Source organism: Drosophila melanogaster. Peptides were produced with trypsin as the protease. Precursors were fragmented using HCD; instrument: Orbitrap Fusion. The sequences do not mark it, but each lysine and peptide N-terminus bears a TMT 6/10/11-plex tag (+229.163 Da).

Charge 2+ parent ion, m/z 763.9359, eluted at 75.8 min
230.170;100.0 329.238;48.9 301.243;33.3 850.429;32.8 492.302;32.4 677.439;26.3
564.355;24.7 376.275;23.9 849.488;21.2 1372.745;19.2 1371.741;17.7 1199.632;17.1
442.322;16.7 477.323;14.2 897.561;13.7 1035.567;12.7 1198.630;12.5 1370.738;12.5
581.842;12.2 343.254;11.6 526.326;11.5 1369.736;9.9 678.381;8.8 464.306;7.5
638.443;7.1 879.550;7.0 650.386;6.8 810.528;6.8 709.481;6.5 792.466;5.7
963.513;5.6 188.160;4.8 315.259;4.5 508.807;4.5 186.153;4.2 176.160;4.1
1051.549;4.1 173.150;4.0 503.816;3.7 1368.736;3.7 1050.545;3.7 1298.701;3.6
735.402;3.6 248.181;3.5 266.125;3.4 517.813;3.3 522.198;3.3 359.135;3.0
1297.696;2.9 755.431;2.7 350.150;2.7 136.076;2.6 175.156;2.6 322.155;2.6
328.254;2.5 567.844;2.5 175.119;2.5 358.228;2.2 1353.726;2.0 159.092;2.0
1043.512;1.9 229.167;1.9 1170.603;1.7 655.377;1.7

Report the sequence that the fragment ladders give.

The neutral mass calculated from the precursor m/z 763.9359 and charge 2+ is 1525.857 Da.

The y ions, taken from the C-terminus, build up from water plus a proton (19.018):
y1 376.275: +357.257 = K(+229.16)
y2 477.323: +101.048 = T
y3 564.355: +87.032 = S
y4 677.439: +113.084 = L/I
y5 792.466: +115.027 = D
y6 849.488: +57.022 = G
y7 1035.567: +186.079 = W
y8 1198.630: +163.063 = Y
Remainder from the last y ion to MH+: 328.23 = V with the terminal +229.16

b-ion series, N-terminus onward, starting at 1.007 (a proton):
b1 329.238: +328.231 = V with the terminal +229.16
b2 492.302: +163.064 = Y
b3 678.381: +186.079 = W
b4 735.402: +57.021 = G
b5 850.429: +115.027 = D
b6 963.513: +113.084 = L/I
b7 1050.545: +87.032 = S
MH+ - H2O - last b ion: 458.31 = a gap, perhaps K(+229.16) + T

We match the spectrum to VYWGDISTK, calculated mass 1525.855 Da. These steps cannot tell L from I.

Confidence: 99%
What each peak is: 376.275 [y1], 477.323 [y2], 564.355 [y3], 677.439 [y4], 792.466 [y5], 849.488 [y6], 1035.567 [y7], 1198.630 [y8], 329.238 [b1], 492.302 [b2], 678.381 [b3], 735.402 [b4], 850.429 [b5], 963.513 [b6], 1050.545 [b7], 301.243 [a1], 464.306 [a2], 650.386 [a3], 322.155 [internal YW-28], 350.150 [internal YW], 359.135 [internal WGD], 522.198 [internal YWGD], 136.076 [imm(Y)], 159.092 [imm(W)], 230.170 [tag ion], 1051.549 [b7 iso1], 1199.632 [y8 iso1]